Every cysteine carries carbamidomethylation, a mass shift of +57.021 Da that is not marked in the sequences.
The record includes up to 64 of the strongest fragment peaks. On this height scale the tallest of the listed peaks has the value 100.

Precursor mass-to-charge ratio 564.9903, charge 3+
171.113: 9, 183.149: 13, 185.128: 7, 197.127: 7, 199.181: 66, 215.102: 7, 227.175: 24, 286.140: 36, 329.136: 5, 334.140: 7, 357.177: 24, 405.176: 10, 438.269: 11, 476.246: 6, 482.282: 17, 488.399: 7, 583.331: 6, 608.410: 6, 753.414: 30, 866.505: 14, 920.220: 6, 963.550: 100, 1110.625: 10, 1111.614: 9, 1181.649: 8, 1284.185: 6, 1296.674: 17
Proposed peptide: IIAVDAFPISIDYKK
Match probability: 99%
Could also be: none in contention
PTMs: none | Monoisotopic mass: 1691.9498 Da | Matched intensity: 83% | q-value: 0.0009 | Taxon: Ramazzottius varieornatus | Measured neutral mass: 1691.949 Da
Interpreted peaks: AV internal = 171.113; IA internal = 185.128; a2 = 199.181; VD internal = 215.102; b2 = 227.175; AVD internal = 286.140; DAF internal = 334.140; AVDA internal = 357.177; y3 = 438.269; y8(2+) = 482.282; y6 = 753.414; y7 = 866.505; y8 = 963.550; y9 = 1110.625; y10 = 1181.649; y11 = 1296.674

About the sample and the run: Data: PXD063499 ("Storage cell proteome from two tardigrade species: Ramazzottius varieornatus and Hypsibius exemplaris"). Organisms in this study: Ramazzottius varieornatus and Hypsibius exemplaris. Sample conditions: material: storage cells; treatment: starved 48 h. Protein cleavage by trypsin. Acquisition details: instrument Orbitrap Exploris 480, fragmentation HCD.